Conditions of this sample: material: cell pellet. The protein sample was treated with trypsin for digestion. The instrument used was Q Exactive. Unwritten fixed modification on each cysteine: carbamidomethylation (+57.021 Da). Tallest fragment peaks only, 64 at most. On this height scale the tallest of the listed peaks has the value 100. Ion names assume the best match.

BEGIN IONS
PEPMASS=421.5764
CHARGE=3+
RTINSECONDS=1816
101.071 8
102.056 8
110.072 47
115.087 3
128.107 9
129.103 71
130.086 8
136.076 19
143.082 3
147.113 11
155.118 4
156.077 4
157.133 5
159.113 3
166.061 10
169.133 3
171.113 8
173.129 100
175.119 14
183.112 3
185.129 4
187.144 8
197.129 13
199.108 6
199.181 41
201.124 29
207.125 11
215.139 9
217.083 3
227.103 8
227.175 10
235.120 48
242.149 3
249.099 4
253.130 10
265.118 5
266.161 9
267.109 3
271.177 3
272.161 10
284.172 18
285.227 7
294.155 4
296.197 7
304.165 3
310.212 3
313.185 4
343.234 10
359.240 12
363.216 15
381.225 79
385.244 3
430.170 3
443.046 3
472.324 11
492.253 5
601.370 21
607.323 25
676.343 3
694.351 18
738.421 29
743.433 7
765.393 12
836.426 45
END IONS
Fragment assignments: y1 +K = 147.113, y2 +H = 284.172, y3 +P = 381.225, y5 +PE = 607.323, y5^2+ = 304.165, y6 +S = 694.351, y7 +A = 765.393, y8 +A = 836.426, b2 +IL = 227.175, y1-H2O = 129.103, y1-NH3 = 130.086, y2-H2O = 266.161, y3-H2O = 363.216, y4-H2O = 492.253, y6-H2O = 676.343, b3-H2O = 310.212, a2 = 199.181, VAA internal = 242.149, TVA internal = 272.161, LTVA internal = 385.244, imm E = 102.056, imm H = 110.072
Putative IDs:
1) ILTVAASPEPHK (prob. 0.99)
Mods: none
Molecular formula: C57H95N15O17
Theoretical neutral mass: 1261.7030 Da
Precursor error: +3.4 ppm
Protein: Lipoprotein (HMPREF9195_02372, A0AA87NN64)
Location: 30-41
Observed mass: 1261.707 Da
Residues whose order the peaks leave open: T3-V4, P8-E9